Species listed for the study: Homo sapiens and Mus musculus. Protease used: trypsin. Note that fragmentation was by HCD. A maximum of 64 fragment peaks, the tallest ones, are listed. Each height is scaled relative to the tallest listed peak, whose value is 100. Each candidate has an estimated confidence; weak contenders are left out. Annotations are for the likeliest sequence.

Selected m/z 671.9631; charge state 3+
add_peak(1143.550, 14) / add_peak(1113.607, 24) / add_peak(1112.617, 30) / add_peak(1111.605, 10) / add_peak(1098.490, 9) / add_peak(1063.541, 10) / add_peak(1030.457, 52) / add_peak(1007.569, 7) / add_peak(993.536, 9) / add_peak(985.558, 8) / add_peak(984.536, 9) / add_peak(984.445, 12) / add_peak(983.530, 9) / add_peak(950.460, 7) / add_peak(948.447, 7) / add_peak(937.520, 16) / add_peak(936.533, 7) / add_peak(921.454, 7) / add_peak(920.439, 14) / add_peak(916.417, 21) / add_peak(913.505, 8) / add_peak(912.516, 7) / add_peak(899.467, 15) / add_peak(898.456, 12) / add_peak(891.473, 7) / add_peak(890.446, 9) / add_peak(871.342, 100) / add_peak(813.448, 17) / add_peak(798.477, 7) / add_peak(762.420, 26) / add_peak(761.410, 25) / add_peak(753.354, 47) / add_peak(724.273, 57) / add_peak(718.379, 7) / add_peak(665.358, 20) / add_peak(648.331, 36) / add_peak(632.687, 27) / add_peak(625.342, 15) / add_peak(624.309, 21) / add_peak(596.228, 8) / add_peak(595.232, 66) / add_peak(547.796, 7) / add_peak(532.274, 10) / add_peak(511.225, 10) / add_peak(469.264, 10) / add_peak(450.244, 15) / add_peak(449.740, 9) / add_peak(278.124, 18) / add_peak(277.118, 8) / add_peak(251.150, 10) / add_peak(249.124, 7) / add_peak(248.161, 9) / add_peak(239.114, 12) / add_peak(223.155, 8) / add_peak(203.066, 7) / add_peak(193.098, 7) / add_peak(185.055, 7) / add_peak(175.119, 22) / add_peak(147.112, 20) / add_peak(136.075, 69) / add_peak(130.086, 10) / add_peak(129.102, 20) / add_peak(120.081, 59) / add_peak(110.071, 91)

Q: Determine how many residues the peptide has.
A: Peptide length = 17 residues.

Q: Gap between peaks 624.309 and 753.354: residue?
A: Here the gap is 129.045, a match for glutamate (E) with its residue mass of 129.043.

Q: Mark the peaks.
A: 175.119 (y1 +R), 278.124 (y2 +C), 595.232 (y5 +GME), 724.273 (y6 +E), 871.342 (y7 +F), 239.114 (b2 +TH), 511.225 (b5 +NSA), 624.309 (b6 +L), 753.354 (b7 +E), 916.417 (b8 +Y), 1030.457 (b9 +N), 1143.550 (b10 +I), 249.124 (int. FE-28), 277.118 (int. FE), 110.071 (immonium H), 120.081 (immonium F), 136.075 (immonium Y)

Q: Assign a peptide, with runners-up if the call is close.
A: THNSALEYNIFEGMECR [very high]

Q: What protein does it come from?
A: Dihydropyrimidinase-related protein 2 (Dpysl2, O08553, Mus musculus), residues 424 to 440.

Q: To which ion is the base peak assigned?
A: mz=871.342; ion=y7; description=the last 7 residues (FEGMECR), charge 1+